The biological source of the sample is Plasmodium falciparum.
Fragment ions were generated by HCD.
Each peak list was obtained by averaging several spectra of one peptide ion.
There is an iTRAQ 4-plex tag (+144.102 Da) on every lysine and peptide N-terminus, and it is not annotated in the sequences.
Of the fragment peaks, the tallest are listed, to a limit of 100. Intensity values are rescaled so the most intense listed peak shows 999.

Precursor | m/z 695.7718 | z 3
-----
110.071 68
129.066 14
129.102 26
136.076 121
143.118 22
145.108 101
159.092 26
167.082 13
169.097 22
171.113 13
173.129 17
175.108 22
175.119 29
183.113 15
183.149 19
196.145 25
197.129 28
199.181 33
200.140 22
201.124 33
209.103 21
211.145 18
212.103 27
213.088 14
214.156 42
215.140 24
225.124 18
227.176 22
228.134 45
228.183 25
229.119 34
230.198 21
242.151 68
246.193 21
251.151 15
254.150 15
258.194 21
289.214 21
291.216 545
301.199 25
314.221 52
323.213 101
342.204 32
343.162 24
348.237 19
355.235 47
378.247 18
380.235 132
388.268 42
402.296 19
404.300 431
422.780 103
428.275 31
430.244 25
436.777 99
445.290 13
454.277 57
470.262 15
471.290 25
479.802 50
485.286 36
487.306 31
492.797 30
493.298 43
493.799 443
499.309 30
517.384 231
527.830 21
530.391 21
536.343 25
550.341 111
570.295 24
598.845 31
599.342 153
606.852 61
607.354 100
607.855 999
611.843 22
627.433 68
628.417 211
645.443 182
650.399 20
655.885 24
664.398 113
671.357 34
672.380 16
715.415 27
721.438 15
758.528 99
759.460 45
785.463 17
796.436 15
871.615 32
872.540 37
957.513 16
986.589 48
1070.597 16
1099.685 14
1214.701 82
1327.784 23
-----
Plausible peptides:
- IKDNLNLDLIQIIK: 99%
Mods: only the fixed ones
Share of listed intensity explained: 73%
Bond coverage: 13 of 13
Order taken from the database: none
Peak annotations: [(145.108, "cleaved tag"), (199.181, "LI-CO internal"), (200.140, "NL-CO internal"), (201.124, "LD-CO internal"), (214.156, "IQ-CO internal"), (227.176, "LI internal"), (228.134, "NL internal"), (229.119, "LD internal"), (230.198, "a1"), (242.151, "IQ internal"), (258.194, "b1"), (291.216, "y1"), (323.213, "b3^2"), (342.204, "LDL internal"), (343.162, "DNL internal"), (355.235, "LIQ internal"), (380.235, "b4^2"), (404.300, "y2"), (436.777, "b5^2"), (470.262, "DLIQ internal"), (485.286, "b6-NH3^2"), (493.799, "b6^2"), (517.384, "y3"), (530.391, "b2"), (550.341, "b7^2"), (598.845, "b8-H2O^2"), (599.342, "b8-NH3^2"), (607.855, "b8^2"), (627.433, "y4-H2O"), (628.417, "y4-NH3"), (645.443, "y4"), (655.885, "b9-NH3^2"), (664.398, "b9^2"), (758.528, "y5"), (759.460, "b4"), (871.615, "y6"), (872.540, "b5"), (986.589, "b6"), (1214.701, "b8"), (1327.784, "b9")]